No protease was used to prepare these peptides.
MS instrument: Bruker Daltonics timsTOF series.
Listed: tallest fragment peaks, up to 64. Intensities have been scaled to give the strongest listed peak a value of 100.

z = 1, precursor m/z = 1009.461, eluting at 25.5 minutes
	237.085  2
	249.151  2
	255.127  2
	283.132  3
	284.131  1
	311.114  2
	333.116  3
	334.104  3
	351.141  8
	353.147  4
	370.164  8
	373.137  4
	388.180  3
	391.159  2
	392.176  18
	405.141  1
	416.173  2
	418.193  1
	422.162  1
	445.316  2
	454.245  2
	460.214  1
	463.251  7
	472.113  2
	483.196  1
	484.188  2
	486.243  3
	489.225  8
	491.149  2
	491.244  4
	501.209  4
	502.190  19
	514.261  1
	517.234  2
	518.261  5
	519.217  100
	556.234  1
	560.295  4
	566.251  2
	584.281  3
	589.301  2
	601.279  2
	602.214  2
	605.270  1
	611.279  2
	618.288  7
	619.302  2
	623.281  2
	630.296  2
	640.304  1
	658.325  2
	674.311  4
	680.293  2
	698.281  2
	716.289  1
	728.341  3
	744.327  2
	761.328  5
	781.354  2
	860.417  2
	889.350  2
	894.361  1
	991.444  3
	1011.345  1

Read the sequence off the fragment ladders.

The uncharged mass of the precursor at m/z 1009.461 (1+) is 1008.454 Da.

y-ion ladder, read starting at the C-terminus, from H2O plus a proton (19.018):
y2 237.085: +218.067 = maybe A + M(+15.99), or M + S; order not shown
y3 351.141: +114.056 = N
y4 422.162: +71.021 = A
y5 519.217: +97.055 = P
y6 618.288: +99.071 = V
From the end of the y ladder to the whole peptide (MH+): 391.17 = an unread stretch

In the b series, reading runs from the N-terminus and begins at a proton (1.007):
b(n) 392.176: +391.169 = an unread stretch
b(n) 491.244: +99.068 = V
b(n) 860.417: +369.173 = an unread stretch
Between the last b ion and the whole peptide (MH+ - H2O): 131.03 = M

Between the cleavages of b 860.417 and y 237.085, by the precursor mass: 87.03 = S

So far the sequence reads [391.169 Da]VPANSM, with masses in place of the unread parts.

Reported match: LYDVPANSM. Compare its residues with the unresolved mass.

LYD weighs 391.174, for the gap of 391.169.
The peptide's calculated mass is 1008.459 Da.

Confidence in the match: near certain
Peaks accounted for: 237.085: y2+, 249.151: a2+, 283.132: PAN internal, 333.116: y3-H2O+, 351.141: y3+, 370.164: PANS internal, 392.176: b3+, 405.141: y4-NH3+, 422.162: y4+, 463.251: a4+, 491.244: b4+, 501.209: y5-H2O+, 502.190: y5-NH3+, 519.217: y5+, 601.279: y6-NH3+, 618.288: y6+, 619.302: y6+ isotope, 716.289: y7-NH3+, 860.417: b8+, 991.444: parent-H2O+